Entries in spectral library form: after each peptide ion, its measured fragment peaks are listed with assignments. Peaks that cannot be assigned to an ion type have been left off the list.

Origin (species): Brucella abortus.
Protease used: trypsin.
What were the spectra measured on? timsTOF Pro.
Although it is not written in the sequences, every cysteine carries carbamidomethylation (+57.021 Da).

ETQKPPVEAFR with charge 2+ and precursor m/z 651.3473
341.147 [12] b3-H2O+
393.223 [4] y3+
527.792 [3] y9-NH3++
586.826 [3] y10++
587.329 [3] y10++ iso1
642.341 [3] prec-H2O++
718.397 [5] y6+
815.438 [42] y7+
943.538 [3] y8+
1301.685 [100] prec+
Chance of being right: 98%

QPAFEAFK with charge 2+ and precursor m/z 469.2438
208.107 [19] b2-H2O+
277.154 [13] y2-NH3+
294.182 [30] y2+
365.220 [28] y3+
405.214 [35] y7++
426.216 [20] b4-H2O+
427.196 [11] b4-NH3+
494.263 [76] y4+
555.257 [38] b5-H2O+
627.283 [47] b6-NH3+
641.324 [76] y5+
712.369 [100] y6+
773.371 [15] b7-H2O+
Chance of being right: 99%

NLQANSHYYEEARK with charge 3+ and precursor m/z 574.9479
211.108 [7] b2-NH3+
328.203 [7] a3+
398.203 [9] y6++
479.735 [14] y7++
499.235 [9] y12+++
503.295 [17] y4+
568.946 [12] prec-H2O+++
632.337 [40] y5+
648.799 [8] y10++
1350.594 [20] y11-NH3+
1367.634 [88] y11+
1478.679 [82] y12-NH3+
1495.701 [100] y12+
Chance of being right: 99%